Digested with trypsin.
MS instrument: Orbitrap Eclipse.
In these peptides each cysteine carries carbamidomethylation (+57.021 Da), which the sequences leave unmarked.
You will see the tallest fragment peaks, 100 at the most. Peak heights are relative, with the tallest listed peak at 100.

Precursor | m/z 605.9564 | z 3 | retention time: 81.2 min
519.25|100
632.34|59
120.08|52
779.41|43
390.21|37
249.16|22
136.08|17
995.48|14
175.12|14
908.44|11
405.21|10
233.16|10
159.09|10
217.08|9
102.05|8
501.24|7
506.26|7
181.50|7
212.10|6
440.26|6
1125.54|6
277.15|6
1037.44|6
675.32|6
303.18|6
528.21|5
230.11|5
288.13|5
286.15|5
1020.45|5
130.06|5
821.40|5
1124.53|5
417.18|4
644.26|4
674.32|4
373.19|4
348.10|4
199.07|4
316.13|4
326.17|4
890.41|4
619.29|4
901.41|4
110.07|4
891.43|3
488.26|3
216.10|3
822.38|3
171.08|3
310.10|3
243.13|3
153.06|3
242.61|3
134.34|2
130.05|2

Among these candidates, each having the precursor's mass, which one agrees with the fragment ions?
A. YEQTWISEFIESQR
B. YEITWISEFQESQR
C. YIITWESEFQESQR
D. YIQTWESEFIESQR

The answer is D, YIQTWESEFIESQR. b and y ions with a match: 10 for A, 4 for B, 5 for C and 12 for D.

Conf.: high, 99%
Identified fragments: {"imm(E)": 102.05, "imm(F)": 120.08, "imm(Y)": 136.08, "imm(W)": 159.09, "y1+": 175.12, "internal ES-H2O": 199.07, "internal QT-H2O": 212.10, "internal SQ": 216.10, "internal ES": 217.08, "internal QT": 230.11, "internal IE": 243.13, "a2+": 249.16, "b2+": 277.15, "y2-NH3+": 286.15, "internal TW": 288.13, "y2+": 303.18, "internal WE": 316.13, "y3-NH3+": 373.19, "y3+": 390.21, "b3+": 405.21, "internal TWE": 417.18, "b4-H2O+": 488.26, "y4-H2O+": 501.24, "b4+": 506.26, "y4+": 519.25, "y5+": 632.34, "b5-H2O+": 674.32, "b5-NH3+": 675.32, "y6+": 779.41, "b7-H2O+": 890.41, "y7-NH3+": 891.43, "y7+": 908.44, "y8+": 995.48, "y9+": 1124.53, "y9+ M+1": 1125.54}